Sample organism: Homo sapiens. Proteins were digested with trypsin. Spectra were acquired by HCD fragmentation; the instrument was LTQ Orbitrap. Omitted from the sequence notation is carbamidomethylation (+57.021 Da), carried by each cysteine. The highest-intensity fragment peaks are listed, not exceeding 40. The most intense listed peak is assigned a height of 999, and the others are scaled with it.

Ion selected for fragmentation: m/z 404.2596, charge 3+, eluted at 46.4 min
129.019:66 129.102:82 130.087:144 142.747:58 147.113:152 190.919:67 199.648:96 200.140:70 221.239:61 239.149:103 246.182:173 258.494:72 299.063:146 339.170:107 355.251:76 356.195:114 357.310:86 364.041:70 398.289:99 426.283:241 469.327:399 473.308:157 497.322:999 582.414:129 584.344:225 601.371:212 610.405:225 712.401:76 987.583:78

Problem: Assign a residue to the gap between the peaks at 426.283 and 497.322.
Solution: Gap of 71.039 observed, consistent with residue mass 71.037 for alanine (A).

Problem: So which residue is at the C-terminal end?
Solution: Lysine, symbol K.

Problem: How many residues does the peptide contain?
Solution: Its length is 11 residues.

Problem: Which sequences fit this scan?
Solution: VRVAALQNLVK (secure)

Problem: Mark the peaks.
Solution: 129.102: y1-H2O+ | 130.087: y1-NH3+ | 147.113: y1+ | 239.149: b2-NH3+ | 246.182: y2+ | 355.251: b3+ | 356.195: internal LQN | 398.289: a4+ | 426.283: b4+ | 469.327: a5+ | 473.308: y4+ | 497.322: b5+ | 582.414: a6+ | 584.344: y5-NH3+ | 601.371: y5+ | 610.405: b6+